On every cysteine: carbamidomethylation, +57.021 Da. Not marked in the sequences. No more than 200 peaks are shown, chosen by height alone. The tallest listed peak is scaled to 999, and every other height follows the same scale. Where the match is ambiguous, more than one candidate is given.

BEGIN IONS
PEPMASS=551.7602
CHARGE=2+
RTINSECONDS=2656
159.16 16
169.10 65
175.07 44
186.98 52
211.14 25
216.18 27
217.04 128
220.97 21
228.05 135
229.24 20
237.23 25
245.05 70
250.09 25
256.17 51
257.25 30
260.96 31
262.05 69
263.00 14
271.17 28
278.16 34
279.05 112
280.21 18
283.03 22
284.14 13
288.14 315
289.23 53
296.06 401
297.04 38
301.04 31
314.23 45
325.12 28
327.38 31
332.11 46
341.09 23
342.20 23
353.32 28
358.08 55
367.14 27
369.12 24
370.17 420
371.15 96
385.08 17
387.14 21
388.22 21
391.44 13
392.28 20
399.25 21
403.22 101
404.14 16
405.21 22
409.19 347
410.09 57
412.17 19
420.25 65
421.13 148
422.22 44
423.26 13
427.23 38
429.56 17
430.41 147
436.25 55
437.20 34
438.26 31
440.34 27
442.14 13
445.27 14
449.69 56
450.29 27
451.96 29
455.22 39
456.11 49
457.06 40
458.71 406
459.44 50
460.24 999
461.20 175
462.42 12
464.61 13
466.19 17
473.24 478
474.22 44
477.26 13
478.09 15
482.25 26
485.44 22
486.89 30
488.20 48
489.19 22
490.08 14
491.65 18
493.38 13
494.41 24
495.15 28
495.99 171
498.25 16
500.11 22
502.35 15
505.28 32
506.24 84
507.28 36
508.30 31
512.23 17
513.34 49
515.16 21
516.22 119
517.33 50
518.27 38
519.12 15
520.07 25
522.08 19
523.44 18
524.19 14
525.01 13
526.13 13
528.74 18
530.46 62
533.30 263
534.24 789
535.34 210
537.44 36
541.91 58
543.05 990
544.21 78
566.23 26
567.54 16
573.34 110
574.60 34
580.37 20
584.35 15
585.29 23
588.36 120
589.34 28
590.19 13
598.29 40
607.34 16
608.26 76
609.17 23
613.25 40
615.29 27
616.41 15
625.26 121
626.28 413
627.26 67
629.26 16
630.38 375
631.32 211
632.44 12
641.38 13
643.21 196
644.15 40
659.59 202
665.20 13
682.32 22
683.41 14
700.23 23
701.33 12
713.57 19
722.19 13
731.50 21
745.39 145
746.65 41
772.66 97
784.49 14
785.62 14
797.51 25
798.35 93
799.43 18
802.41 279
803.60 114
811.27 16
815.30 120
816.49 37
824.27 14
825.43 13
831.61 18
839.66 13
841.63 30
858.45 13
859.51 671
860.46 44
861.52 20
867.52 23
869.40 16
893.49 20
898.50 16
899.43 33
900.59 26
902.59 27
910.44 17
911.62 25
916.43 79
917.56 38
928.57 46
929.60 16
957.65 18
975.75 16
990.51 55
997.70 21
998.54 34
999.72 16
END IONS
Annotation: {"175.07": "y1+ +R", "288.14": "y2+ +I", "403.22": "y3+ +D", "460.24": "y4+ +G", "573.34": "y5+ +I", "630.38": "y6+ +G", "745.39": "y7+ +D", "802.41": "y8+ +G", "916.43": "y9+ +N", "458.71": "y9++", "186.98": "b2+ +DA", "301.04": "b3+ +N", "358.08": "b4+ +G", "473.24": "b5+ +D", "643.21": "b7+ +GI", "700.23": "b8+ +G", "815.30": "b9+ +D", "271.17": "y2-NH3+", "899.43": "y9-NH3+", "169.10": "b2-H2O+", "341.09": "b4-NH3+", "456.11": "b5-NH3+", "625.26": "b7-H2O+", "626.28": "b7-NH3+", "682.32": "b8-H2O+", "798.35": "b9-NH3+", "543.05": "p-H2O++", "404.14": "y3+ isotope", "461.20": "y4+ isotope", "474.22": "b5+ isotope", "627.26": "b7-NH3+ isotope", "644.15": "b7+ isotope", "701.33": "b8+ isotope", "799.43": "b9-NH3+ isotope", "803.60": "y8+ isotope", "816.49": "b9+ isotope", "917.56": "y9+ isotope"}
Possible sequences:
* DANGDGIGDIR (0.99)
Calculated mass: 1101.5051 Da | Mass error: +0.7 ppm | Intensity explained: 42% | Bond coverage: 9 of 10 | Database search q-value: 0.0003 | Measured neutral mass: 1101.506 Da

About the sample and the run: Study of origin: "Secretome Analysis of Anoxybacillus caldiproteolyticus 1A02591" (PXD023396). The biological source of the sample is Thermaerobacillus caldiproteolyticus. Sample conditions: strain: 1A02591; material: culture supernatant (secretome); medium: casein medium (0.3% casein, 0.2% yeast extract, artificial seawater, pH 7.5); time: 12 h growth at 55°C; extract: TCA/acetone precipitated proteins, trypsin digest; genome: JAEILW000000000. The peptides come from proteins digested with trypsin. How were the spectra acquired? On LTQ Orbitrap Elite, using CID. MS2 resolution: low (0.5 m/z tolerance).